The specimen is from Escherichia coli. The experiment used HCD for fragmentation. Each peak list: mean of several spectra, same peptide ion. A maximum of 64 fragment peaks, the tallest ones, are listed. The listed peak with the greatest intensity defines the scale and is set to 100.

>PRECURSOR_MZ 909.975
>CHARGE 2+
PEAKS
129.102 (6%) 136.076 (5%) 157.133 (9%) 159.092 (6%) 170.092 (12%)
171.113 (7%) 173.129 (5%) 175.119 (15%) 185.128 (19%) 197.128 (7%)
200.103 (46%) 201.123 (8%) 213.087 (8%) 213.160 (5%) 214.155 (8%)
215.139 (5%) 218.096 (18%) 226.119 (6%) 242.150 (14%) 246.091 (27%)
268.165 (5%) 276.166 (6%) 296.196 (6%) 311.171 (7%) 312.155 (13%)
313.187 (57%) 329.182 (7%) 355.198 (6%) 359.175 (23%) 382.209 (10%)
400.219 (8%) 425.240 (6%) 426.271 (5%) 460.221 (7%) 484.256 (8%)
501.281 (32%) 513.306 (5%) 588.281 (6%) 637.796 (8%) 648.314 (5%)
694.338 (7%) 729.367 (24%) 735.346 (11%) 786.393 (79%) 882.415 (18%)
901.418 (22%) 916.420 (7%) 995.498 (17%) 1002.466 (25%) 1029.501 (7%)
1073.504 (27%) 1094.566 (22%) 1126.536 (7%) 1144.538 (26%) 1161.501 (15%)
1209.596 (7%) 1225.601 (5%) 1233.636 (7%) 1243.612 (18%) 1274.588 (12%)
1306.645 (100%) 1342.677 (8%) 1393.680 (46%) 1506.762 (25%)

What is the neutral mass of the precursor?
Take the m/z, subtract 1.00728, multiply what remains by 2, and you get 1817.935 Da.

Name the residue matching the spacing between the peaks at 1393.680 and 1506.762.
The interval measures 113.082 and matches leucine or isoleucine (L/I), residue mass 113.084.

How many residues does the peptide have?
The peptide is 15 residues long.

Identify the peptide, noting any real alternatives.
IAQLSPDVIFSFYYR [99%]

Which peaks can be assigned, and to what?
y(1)	175.119
y(4)	648.314
y(5)	735.346
y(6)	882.415
y(7)	995.498
y(8)	1094.566
y(9)	1209.596
y(10)	1306.645
y(11)	1393.680
y(12)	1506.762
b(2)	185.128
b(3)	313.187
b(4)	426.271
b(5)	513.306
a(2)	157.133
int QLS-H2O	311.171
int PDV	312.155
int QLS	329.182
int AQLS	400.219
int PDVI	425.240
imm(Y)	136.076

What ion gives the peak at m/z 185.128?
m/z 185.128: b(2), the first 2 residues (IA), charge 1+.

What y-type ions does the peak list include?
y1, y4, y5, y6, y7, y8, y9, y10, y11 and y12.

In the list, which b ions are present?
b2, b3, b4 and b5.

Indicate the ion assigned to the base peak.
At m/z 1306.645 the ion is y(10), which denotes the last 10 residues (PDVIFSFYYR), charge 1+.